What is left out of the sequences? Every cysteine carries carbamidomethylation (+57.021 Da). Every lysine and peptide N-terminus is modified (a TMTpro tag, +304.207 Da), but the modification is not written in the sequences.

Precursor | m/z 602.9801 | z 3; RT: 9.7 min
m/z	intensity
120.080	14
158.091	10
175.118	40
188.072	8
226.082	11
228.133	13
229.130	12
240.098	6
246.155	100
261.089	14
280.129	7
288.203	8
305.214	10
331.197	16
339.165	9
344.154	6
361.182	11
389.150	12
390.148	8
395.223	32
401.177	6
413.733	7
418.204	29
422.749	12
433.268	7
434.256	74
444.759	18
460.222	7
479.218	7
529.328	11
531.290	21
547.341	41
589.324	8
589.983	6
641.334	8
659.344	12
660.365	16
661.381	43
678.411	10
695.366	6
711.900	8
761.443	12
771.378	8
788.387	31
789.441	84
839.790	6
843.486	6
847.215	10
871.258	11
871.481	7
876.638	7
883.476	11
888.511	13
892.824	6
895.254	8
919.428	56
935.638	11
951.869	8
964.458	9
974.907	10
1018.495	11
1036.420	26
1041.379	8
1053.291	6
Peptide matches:
  ELNQVMEQLGDAR	confident, 99%
Mods: only the fixed ones; Cleavages seen: 12 of 12; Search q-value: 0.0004; Organism: Homo sapiens; Precursor neutral mass: 1805.918 Da
Interpreted peaks: 175.118 [y1], 246.155 [y2], 361.182 [y3], 418.204 [y4], 531.290 [y5], 659.344 [y6], 788.387 [y7], 919.428 [y8], 460.222 [y8++], 1018.495 [y9], 434.256 [b1], 547.341 [b2], 661.381 [b3], 789.441 [b4], 888.511 [b5], 158.091 [y1-NH3], 229.130 [y2-NH3], 344.154 [y3-NH3], 401.177 [y4-NH3], 641.334 [y6-H2O], 529.328 [b2-H2O], 871.481 [b5-NH3], 761.443 [a4], 228.133 [int LN], 261.089 [int ME], 389.150 [int MEQ], 305.214 [tag ion]

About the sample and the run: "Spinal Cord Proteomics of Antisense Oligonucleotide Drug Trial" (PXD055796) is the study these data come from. Sample species: Homo sapiens. Sample details: run type: fraction series; material: spinal cord tissue; extract: high-pH reversed-phase peptide fraction; fraction: 62. Protease for the digest: trypsin. Mass spectrometer Orbitrap Astral, fragmentation HCD.